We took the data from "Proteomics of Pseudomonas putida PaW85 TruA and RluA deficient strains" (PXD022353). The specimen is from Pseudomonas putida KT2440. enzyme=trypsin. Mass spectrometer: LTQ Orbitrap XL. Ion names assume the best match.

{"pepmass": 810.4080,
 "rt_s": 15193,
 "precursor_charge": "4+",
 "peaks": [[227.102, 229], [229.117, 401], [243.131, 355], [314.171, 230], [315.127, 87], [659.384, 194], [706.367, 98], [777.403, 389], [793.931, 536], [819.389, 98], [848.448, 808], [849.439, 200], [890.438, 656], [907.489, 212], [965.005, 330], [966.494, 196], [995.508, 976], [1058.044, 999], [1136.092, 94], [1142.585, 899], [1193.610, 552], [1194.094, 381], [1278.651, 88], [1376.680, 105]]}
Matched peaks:
y5+: 659.384
y13++: 793.931
y15++ +NL: 907.489
y16++ +D: 965.005
y17++ +W: 1058.044
y19++ +GV: 1136.092
y20++ +D: 1193.610
y22++ +AV: 1278.651
b2+ +DL: 229.117
int. ELA: 314.171
Peptide matches: {"DLDPELAVDGVWDNLEVVTRVEDEKVQR": "90%"}
Monoisotopic mass: 3237.6154 Da; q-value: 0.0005; Protein's organism: Pseudomonas putida; Order not shown by the fragments: D1-L2, D3-L6, A7-V8, G10-V11, N14-L15, E16-D23, E24-R28